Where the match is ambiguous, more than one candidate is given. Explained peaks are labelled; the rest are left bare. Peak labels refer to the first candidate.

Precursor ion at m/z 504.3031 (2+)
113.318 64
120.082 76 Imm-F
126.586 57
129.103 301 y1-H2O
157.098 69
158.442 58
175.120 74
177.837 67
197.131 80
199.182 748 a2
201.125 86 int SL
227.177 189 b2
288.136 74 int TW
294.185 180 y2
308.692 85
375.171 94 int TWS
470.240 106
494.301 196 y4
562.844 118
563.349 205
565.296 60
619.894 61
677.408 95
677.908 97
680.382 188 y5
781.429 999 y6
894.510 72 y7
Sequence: LITWSLFK - very strong
Intensity explained: 71%
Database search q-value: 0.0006
Protein: Cobalamin (Vitamin B12)-binding domain protein (DEACI_2404, A0A8S0XBX1)
Position in protein: 460-467
Observed mass: 1006.592 Da

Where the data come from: The sample is from Acididesulfobacillus acetoxydans. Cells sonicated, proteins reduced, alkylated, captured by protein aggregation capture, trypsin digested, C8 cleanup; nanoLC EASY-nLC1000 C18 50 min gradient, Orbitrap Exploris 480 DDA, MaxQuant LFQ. Recorded for this sample: strain: DSM 29876; material: cells; medium: anoxic basal medium with glycerol and yeast extract; time: mid-exponential phase; treatment: nitrate as electron acceptor (20 mM nitrate). Protease for the digest: trypsin. The instrument in this experiment was Orbitrap Exploris 480; ions were fragmented by HCD.